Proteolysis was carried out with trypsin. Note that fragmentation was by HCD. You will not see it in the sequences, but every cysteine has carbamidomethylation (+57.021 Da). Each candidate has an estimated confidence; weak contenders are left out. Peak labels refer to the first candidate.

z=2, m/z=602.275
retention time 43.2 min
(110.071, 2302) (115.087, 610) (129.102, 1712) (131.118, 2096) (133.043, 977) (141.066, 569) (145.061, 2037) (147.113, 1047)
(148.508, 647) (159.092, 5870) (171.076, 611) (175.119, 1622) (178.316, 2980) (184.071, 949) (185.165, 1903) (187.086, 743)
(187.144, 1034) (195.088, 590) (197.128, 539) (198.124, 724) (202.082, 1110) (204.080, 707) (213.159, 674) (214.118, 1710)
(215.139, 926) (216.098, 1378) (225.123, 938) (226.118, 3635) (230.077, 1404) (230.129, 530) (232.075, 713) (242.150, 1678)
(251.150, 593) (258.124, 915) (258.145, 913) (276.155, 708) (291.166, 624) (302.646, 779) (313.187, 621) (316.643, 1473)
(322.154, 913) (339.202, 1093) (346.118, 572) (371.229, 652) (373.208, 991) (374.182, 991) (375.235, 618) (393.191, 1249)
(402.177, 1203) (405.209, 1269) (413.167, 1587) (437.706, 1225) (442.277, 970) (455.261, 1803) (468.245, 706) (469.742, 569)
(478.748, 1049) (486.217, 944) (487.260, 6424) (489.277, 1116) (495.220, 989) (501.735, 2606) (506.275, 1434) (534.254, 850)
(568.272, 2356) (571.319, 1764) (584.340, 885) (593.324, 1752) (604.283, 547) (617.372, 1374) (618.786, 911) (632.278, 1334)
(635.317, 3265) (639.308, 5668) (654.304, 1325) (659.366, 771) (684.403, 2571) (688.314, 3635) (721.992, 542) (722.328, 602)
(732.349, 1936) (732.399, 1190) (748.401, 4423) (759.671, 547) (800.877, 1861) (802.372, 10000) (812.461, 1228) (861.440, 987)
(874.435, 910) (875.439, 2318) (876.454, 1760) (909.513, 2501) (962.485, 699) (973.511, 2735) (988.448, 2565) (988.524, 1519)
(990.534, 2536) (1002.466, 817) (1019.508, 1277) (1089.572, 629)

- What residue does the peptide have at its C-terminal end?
  Residue: lysine (K).

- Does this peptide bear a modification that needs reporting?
  None to report.

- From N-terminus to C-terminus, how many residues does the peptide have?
  It contains 11 residues.

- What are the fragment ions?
  y7: 802.372
imm. W: 159.092
y6: 639.308
y8: 988.448
y5: 568.272
b2: 145.061
y1-18: 129.102
b3: 216.098
y4: 405.209
b4: 402.177
y1: 147.113
a4: 374.182
y8-17(2+): 486.217
y3: 291.166

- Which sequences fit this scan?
  SGAWYAYNGSK (confidence 99%)
Probably mixed in: NDPQLELAM[+15.9949]R (2+, m/z 601.80): y1 175.119, b2 230.077, y2 322.154, y3 393.191, y4 506.275, y5 635.317, y6 748.401, y7 876.454, y8 973.511